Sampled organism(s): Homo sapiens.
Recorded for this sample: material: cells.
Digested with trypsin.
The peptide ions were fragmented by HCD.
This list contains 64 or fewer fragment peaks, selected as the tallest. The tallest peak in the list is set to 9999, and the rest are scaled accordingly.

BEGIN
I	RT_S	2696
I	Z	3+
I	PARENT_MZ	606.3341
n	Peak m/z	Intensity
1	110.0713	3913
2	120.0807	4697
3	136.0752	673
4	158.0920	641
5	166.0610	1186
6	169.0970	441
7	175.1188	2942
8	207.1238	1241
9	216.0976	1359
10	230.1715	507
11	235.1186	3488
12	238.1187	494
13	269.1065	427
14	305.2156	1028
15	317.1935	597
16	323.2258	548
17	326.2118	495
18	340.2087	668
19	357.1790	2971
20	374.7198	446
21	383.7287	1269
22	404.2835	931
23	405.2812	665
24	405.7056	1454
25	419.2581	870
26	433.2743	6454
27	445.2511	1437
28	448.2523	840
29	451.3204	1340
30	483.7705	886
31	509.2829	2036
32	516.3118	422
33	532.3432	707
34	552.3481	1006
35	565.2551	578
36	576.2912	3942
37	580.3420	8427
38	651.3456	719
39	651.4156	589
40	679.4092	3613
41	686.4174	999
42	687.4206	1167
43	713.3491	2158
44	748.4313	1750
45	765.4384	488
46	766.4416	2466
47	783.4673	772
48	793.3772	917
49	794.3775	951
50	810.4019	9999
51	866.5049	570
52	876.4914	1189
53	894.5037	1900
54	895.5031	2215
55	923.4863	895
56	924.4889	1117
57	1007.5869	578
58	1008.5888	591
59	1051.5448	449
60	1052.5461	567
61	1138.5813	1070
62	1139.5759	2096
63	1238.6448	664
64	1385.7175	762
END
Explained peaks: 175.1188 (y1); 317.1935 (y3); 445.2511 (y4); 576.2912 (y5); 713.3491 (y6); 357.1790 (y6^2); 810.4019 (y7); 405.7056 (y7^2); 923.4863 (y8); 1051.5448 (y9); 1138.5813 (y10); 433.2743 (b1); 580.3420 (b2); 679.4092 (b3); 766.4416 (b4); 894.5037 (b5); 1007.5869 (b6); 158.0920 (y1-17); 793.3772 (y7-17); 748.4313 (b4-18); 876.4914 (b5-18); 405.2812 (a1); 552.3481 (a2); 651.4156 (a3); 866.5049 (a5); 207.1238 (int(PH-28)); 216.0976 (int(SQ)); 235.1186 (int(PH)); 269.1065 (int(HM)); 565.2551 (int(PHMQA)); 110.0713 (immonium H); 120.0807 (immonium F); 305.2156 (whole tag); 1008.5888 (b6+i); 1052.5461 (y9+i)
Leading candidate: [TMTpro]-QFVSQLPHMQAAR, 99%
PTMs: a TMTpro tag on the N-terminus | Formula: C74[13C]7H130N22[15N]2O21S | Monoisotopic mass: 1815.9739 Da | Precursor mass error: +3.6 ppm | Bonds covered: 11 of 12 | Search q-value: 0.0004 | Order taken from the database: none